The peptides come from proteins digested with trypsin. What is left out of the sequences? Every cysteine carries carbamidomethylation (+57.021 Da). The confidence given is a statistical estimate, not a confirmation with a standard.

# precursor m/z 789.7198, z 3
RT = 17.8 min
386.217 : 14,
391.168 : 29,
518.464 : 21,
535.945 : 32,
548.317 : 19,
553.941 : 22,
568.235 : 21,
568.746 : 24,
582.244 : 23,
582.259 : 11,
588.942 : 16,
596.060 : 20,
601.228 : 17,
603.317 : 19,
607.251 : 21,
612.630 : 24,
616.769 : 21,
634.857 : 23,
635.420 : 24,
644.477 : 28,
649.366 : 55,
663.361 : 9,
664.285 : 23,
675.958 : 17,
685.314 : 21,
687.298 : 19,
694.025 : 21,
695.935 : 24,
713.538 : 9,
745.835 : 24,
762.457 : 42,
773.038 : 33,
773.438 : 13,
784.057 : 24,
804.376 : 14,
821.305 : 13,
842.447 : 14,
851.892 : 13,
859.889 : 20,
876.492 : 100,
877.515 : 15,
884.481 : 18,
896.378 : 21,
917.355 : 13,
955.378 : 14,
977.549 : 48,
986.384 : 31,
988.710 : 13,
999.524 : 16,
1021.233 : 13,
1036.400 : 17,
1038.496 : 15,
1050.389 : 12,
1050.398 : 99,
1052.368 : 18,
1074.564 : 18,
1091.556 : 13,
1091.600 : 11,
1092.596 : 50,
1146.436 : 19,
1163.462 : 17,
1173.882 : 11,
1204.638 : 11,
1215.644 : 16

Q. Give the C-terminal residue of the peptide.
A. Arginine, R.

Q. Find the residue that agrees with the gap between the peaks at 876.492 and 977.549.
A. Gap of 101.057 observed, consistent with residue mass 101.048 for threonine (T).

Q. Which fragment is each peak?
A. 548.317 = y4, 649.366 = y5 +T, 762.457 = y6 +L, 876.492 = y7 +N, 977.549 = y8 +T, 1091.600 = y9 +N, 391.168 = b3 +M(ox)KD, 821.305 = b6 +DEW, 1050.389 = b8 +ND, 1163.462 = b9 +I, 582.244 = b9(2+), 859.889 = b14(2+), 1074.564 = y9-NH3, 917.355 = b7-H2O, 986.384 = b8-CH4SO, 1146.436 = b9-NH3, 687.298 = b11-NH3(2+)

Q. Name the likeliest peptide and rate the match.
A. M(ox)KDDEWNDIINTNLTPIYR [0.95]

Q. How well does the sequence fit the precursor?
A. The m/z calculates to 789.7144, so the error is +6.9 ppm.